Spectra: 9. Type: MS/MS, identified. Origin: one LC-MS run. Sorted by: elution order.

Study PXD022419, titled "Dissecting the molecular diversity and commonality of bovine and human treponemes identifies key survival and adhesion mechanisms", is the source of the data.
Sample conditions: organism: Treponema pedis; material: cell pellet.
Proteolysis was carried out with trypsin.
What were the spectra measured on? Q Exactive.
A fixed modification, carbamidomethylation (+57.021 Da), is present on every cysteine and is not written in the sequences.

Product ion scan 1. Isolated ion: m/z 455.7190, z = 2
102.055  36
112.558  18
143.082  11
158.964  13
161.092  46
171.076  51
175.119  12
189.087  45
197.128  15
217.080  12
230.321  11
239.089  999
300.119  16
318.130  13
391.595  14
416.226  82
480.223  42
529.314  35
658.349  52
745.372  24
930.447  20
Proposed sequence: TSEIGTM(ox)R
Assignment confidence: strong
Next best: none
Elemental formula: C35H63N11O15S
Precursor error: +0.9 ppm
Intensity explained: 25%
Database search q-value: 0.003
Peak annotations: imm(E) = 102.055; a2+ = 161.092; b2-H2O+ = 171.076; y1+ = 175.119; b2+ = 189.087; b3-H2O+ = 300.119; b3+ = 318.130; y4-CH4SO+ = 416.226; y4+ = 480.223; y6-CH4SO+ = 658.349

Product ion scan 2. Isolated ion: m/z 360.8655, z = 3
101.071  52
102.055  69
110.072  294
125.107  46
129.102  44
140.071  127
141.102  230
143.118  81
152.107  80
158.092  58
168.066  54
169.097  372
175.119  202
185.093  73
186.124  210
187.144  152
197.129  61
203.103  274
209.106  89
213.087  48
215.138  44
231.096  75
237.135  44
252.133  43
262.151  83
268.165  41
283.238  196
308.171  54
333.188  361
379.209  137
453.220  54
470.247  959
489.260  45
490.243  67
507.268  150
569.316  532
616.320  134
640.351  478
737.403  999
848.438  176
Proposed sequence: LTEPAVHASR
Assignment confidence: very strong
Next best: none
Elemental formula: C46H77N15O15
Precursor error: +2.1 ppm
Intensity explained: 80%
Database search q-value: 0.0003
Peak annotations: imm(E) = 102.055; imm(H) = 110.072; int. PA-CO = 141.102; y1-NH3+ = 158.092; int. PA = 169.097; y1+ = 175.119; a2+ = 187.144; b2-H2O+ = 197.129; int. TE-CO = 203.103; int. TE-H2O = 213.087; b2+ = 215.138; int. TE = 231.096; int. VH = 237.135; y2+ = 262.151; int. PAV = 268.165; int. AVH = 308.171; y3+ = 333.188; int. AVHA = 379.209; y4-NH3+ = 453.220; y4+ = 470.247; y5+ = 569.316; y6+ = 640.351; y7+ = 737.403; y8-H2O+ = 848.438

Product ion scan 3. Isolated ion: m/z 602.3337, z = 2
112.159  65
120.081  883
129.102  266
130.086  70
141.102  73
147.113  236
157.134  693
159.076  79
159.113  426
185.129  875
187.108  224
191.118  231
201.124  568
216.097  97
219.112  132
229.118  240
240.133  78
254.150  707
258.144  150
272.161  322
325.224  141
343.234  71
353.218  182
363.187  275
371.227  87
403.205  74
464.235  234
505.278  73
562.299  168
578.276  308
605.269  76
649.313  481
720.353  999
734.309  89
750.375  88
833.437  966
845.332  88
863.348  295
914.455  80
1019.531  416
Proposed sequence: LASVIAANTSEK
Assignment confidence: very strong
Next best: none
Elemental formula: C51H90N14O19
Precursor error: +1.8 ppm
Intensity explained: 70%
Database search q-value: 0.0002
Peak annotations: y1-H2O+ = 129.102; y1-NH3+ = 130.086; y1+ = 147.113; a2+ = 157.134; int. AS = 159.076; int. SV-CO = 159.113; b2+ = 185.129; int. SV = 187.108; int. NT = 216.097; b3-H2O+ = 254.150; y2-H2O+ = 258.144; b3+ = 272.161; a4+ = 343.234; b4-H2O+ = 353.218; y3+ = 363.187; b4+ = 371.227; y4+ = 464.235; y5+ = 578.276; y6+ = 649.313; y7+ = 720.353; y8+ = 833.437; y10+ = 1019.531

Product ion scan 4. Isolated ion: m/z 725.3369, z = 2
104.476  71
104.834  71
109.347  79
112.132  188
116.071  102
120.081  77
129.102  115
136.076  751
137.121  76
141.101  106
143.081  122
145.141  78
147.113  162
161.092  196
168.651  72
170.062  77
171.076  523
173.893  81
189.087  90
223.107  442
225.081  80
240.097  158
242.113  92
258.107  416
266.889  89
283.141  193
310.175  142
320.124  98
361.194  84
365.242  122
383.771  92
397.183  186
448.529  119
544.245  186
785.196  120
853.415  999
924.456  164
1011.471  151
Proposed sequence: TSSYSAPANNFYK
Assignment confidence: very strong
Next best: none
Elemental formula: C65H92N16O22
Precursor error: +1.4 ppm
Intensity explained: 60%
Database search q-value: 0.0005
Peak annotations: imm(F) = 120.081; y1-H2O+ = 129.102; imm(Y) = 136.076; y1+ = 147.113; a2+ = 161.092; b2-H2O+ = 171.076; b2+ = 189.087; b3-H2O+ = 258.107; int. PAN = 283.141; y2+ = 310.175; int. PANN = 397.183; y7+ = 853.415; y8+ = 924.456; y9+ = 1011.471

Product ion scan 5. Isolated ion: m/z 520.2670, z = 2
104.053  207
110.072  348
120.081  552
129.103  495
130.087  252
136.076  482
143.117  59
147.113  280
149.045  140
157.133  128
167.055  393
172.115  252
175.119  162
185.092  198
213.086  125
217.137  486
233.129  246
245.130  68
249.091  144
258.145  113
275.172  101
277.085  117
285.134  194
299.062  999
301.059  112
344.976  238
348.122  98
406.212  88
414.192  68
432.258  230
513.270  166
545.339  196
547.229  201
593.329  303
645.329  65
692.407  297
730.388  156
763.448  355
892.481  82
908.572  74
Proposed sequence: M(ox)EAFLSVAR
Assignment confidence: very strong
Next best: none
Elemental formula: C45H74N12O14S
Precursor error: +2.5 ppm
Intensity explained: 29%
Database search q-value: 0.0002
Peak annotations: imm(M) = 104.053; imm(F) = 120.081; y1+ = 175.119; b2-CH4SO+ = 213.086; a2+ = 249.091; int. SVA = 258.145; b2+ = 277.085; b3+ = 348.122; y4+ = 432.258; y5+ = 545.339; y6+ = 692.407; y7+ = 763.448; y8+ = 892.481

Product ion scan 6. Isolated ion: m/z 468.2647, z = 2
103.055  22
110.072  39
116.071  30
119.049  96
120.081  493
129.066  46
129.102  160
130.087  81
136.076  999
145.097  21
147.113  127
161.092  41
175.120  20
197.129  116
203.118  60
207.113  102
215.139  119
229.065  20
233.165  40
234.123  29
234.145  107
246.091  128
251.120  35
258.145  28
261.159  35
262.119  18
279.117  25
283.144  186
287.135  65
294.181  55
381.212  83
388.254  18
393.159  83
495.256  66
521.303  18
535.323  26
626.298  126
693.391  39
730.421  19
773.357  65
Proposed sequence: EITANLFK
Assignment confidence: strong
Next best: none
Elemental formula: C43H70N10O13
Precursor error: +2.6 ppm
Intensity explained: 31%
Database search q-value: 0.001
Peak annotations: imm(F) = 120.081; y1-H2O+ = 129.102; y1-NH3+ = 130.087; y1+ = 147.113; a2+ = 215.139; y4++ = 261.159; int. TAN = 287.135; y2+ = 294.181; y4+ = 521.303; y6+ = 693.391

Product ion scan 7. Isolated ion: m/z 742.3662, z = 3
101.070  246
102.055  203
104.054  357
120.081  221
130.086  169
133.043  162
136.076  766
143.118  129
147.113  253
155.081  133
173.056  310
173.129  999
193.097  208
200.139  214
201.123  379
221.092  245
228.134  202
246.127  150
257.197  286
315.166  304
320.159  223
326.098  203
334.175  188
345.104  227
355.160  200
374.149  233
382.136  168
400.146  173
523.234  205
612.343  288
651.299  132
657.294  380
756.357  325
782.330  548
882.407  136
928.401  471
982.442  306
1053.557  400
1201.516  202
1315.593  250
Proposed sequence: TVNLQYPGAEGLTVMQNMMK
Assignment confidence: strong
Next best: none
Elemental formula: C95H157N25O30S3
Precursor error: +3.5 ppm
Intensity explained: 47%
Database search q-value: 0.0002
Peak annotations: imm(Q) = 101.070; imm(E) = 102.055; imm(M) = 104.054; y1-NH3+ = 130.086; imm(Y) = 136.076; y1+ = 147.113; a2+ = 173.129; b2+ = 201.123; b3+ = 315.166; int. PGAE = 355.160; int. MQN = 374.149; y4+ = 523.234; y5+ = 651.299; y6+ = 782.330; y8+ = 982.442

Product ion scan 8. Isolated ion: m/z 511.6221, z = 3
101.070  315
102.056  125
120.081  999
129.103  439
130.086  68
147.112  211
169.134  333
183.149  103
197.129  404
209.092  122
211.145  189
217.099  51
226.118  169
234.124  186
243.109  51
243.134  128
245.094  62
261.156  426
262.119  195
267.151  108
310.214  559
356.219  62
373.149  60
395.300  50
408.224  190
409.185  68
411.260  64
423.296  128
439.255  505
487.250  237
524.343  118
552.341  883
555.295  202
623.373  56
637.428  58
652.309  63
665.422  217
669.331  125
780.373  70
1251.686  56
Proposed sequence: IPVLELAQNFFNK
Assignment confidence: very strong
Next best: none
Elemental formula: C73H113N17O19
Precursor error: +3.0 ppm
Intensity explained: 89%
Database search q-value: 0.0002
Peak annotations: imm(Q) = 101.070; imm(E) = 102.056; imm(F) = 120.081; y1-H2O+ = 129.103; y1-NH3+ = 130.086; y1+ = 147.112; int. PV-CO = 169.134; a2+ = 183.149; int. PV = 197.129; b2+ = 211.145; int. NF-CO = 234.124; int. QN = 243.109; int. LE = 243.134; y2+ = 261.156; int. NF = 262.119; b3+ = 310.214; int. LEL = 356.219; a4+ = 395.300; y3+ = 408.224; int. NFF = 409.185; b4+ = 423.296; int. PVLE = 439.255; a5+ = 524.343; b5+ = 552.341; y4+ = 555.295; int. PVLELA = 623.373; a6+ = 637.428; y5-NH3+ = 652.309; b6+ = 665.422; y5+ = 669.331; y6-NH3+ = 780.373

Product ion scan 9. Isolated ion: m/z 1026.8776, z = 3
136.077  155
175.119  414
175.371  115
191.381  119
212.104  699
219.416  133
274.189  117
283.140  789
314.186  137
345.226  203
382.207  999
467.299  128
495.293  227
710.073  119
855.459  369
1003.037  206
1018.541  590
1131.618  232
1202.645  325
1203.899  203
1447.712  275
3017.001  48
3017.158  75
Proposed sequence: NPAVIPILTNSGPSGTLEDALYYSFIAVR
Assignment confidence: strong
Next best: none
Elemental formula: C141H220N34O43
Precursor error: +1.2 ppm
Intensity explained: 79%
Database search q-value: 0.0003
Peak annotations: imm(Y) = 136.077; y1+ = 175.119; b2+ = 212.104; y2+ = 274.189; b3+ = 283.140; y3+ = 345.226; b4+ = 382.207; a5+ = 467.299; b5+ = 495.293; y7+ = 855.459; y8+ = 1018.541; y9+ = 1131.618; y10+ = 1202.645